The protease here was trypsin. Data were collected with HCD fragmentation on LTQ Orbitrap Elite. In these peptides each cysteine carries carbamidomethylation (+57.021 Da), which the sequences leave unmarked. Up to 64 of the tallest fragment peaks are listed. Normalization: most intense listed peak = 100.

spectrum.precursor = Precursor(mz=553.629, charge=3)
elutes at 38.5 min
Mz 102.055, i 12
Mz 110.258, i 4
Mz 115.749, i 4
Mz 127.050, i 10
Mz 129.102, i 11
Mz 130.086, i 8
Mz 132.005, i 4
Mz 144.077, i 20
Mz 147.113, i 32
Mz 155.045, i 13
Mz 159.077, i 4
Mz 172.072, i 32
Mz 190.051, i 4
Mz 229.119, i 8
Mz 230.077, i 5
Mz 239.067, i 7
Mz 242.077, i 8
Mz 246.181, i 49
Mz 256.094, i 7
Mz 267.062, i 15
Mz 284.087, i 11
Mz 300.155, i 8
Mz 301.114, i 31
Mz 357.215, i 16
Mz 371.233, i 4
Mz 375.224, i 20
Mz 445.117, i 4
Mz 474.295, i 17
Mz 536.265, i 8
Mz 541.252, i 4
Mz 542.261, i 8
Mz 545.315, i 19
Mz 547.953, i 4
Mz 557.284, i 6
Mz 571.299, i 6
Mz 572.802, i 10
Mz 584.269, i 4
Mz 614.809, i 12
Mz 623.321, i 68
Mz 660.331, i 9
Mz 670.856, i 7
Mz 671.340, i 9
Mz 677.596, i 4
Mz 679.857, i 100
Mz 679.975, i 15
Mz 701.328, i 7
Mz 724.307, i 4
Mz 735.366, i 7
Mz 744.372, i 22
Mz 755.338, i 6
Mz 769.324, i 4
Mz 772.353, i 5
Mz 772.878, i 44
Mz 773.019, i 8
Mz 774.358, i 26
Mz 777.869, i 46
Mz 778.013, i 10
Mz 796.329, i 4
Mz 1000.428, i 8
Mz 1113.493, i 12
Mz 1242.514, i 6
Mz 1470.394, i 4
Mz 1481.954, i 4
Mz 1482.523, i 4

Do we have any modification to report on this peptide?
No.

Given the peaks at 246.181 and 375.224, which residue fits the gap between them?
That is a gap of 129.043, so it matches glutamate (E) (residue mass 129.043).

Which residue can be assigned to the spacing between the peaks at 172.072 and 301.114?
The distance between the peaks is 129.042, which fits the residue mass of glutamate (E), 129.043.

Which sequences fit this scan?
{"NGELTRTLNDAVEVK": 0.99}

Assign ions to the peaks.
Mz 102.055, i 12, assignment imm. E
Mz 110.258, i 4, assignment unknown
Mz 115.749, i 4, assignment unknown
Mz 127.050, i 10, assignment unknown
Mz 129.102, i 11, assignment y1-H2O
Mz 130.086, i 8, assignment y1-NH3
Mz 132.005, i 4, assignment unknown
Mz 144.077, i 20, assignment a2
Mz 147.113, i 32, assignment y1
Mz 155.045, i 13, assignment b2-NH3
Mz 159.077, i 4, assignment unknown
Mz 172.072, i 32, assignment b2
Mz 190.051, i 4, assignment unknown
Mz 229.119, i 8, assignment internal-VE
Mz 230.077, i 5, assignment internal-ND
Mz 239.067, i 7, assignment unknown
Mz 242.077, i 8, assignment unknown
Mz 246.181, i 49, assignment y2
Mz 256.094, i 7, assignment unknown
Mz 267.062, i 15, assignment unknown
Mz 284.087, i 11, assignment b3-NH3
Mz 300.155, i 8, assignment internal-GEL
Mz 301.114, i 31, assignment b3
Mz 357.215, i 16, assignment y3-H2O
Mz 371.233, i 4, assignment internal-LTR
Mz 375.224, i 20, assignment y3
Mz 445.117, i 4, assignment unknown
Mz 474.295, i 17, assignment y4
Mz 536.265, i 8, assignment unknown
Mz 541.252, i 4, assignment unknown
Mz 542.261, i 8, assignment unknown
Mz 545.315, i 19, assignment y5
Mz 547.953, i 4, assignment precursor-NH3^3+
Mz 557.284, i 6, assignment unknown
Mz 571.299, i 6, assignment unknown
Mz 572.802, i 10, assignment y10^2+
Mz 584.269, i 4, assignment b11-H2O^2+
Mz 614.809, i 12, assignment y11-NH3^2+
Mz 623.321, i 68, assignment y11^2+
Mz 660.331, i 9, assignment y6
Mz 670.856, i 7, assignment y12-H2O^2+
Mz 671.340, i 9, assignment b6
Mz 677.596, i 4, assignment unknown
Mz 679.857, i 100, assignment unknown
Mz 679.975, i 15, assignment unknown
Mz 701.328, i 7, assignment unknown
Mz 724.307, i 4, assignment unknown
Mz 735.366, i 7, assignment unknown
Mz 744.372, i 22, assignment unknown
Mz 755.338, i 6, assignment unknown
Mz 769.324, i 4, assignment unknown
Mz 772.353, i 5, assignment unknown
Mz 772.878, i 44, assignment unknown
Mz 773.019, i 8, assignment unknown
Mz 774.358, i 26, assignment unknown
Mz 777.869, i 46, assignment unknown
Mz 778.013, i 10, assignment unknown
Mz 796.329, i 4, assignment unknown
Mz 1000.428, i 8, assignment unknown
Mz 1113.493, i 12, assignment unknown
Mz 1242.514, i 6, assignment unknown
Mz 1470.394, i 4, assignment unknown
Mz 1481.954, i 4, assignment unknown
Mz 1482.523, i 4, assignment unknown

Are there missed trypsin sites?
The number of missed sites is 1: after R6.

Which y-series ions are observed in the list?
y1, y2, y3, y4, y5, y6, y10 and y11.